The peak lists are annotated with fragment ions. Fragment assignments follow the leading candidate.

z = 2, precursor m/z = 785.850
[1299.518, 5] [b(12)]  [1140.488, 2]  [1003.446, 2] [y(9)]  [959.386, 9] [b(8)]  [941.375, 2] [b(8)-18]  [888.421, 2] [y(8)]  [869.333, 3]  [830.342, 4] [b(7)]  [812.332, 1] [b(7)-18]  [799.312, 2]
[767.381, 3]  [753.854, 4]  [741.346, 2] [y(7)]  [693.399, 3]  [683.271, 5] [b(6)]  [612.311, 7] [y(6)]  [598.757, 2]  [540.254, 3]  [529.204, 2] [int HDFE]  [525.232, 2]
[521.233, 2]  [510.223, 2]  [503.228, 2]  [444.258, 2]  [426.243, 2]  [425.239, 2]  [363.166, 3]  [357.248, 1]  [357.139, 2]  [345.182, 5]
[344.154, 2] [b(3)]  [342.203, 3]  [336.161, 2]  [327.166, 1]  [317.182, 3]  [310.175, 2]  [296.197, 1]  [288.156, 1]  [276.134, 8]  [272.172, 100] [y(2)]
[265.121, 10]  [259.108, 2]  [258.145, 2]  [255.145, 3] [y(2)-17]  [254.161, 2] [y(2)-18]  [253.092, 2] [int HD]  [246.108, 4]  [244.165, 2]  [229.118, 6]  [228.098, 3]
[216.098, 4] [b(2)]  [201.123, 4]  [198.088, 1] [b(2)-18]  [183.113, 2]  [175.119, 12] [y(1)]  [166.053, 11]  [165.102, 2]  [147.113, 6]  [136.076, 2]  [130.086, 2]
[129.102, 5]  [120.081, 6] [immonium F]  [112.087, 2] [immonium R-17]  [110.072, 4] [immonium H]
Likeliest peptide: TNQSHDFEPGADPR (0.99)
Intensity explained: 58%; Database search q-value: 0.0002; Order taken from the database: T1-N2, S4-H5, P9-D12

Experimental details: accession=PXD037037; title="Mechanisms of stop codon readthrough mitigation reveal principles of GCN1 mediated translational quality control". The study covers Caenorhabditis elegans and Homo sapiens. Proteolytic enzyme: trypsin. Fragmentation was carried out by HCD, with Q Exactive HF as the instrument.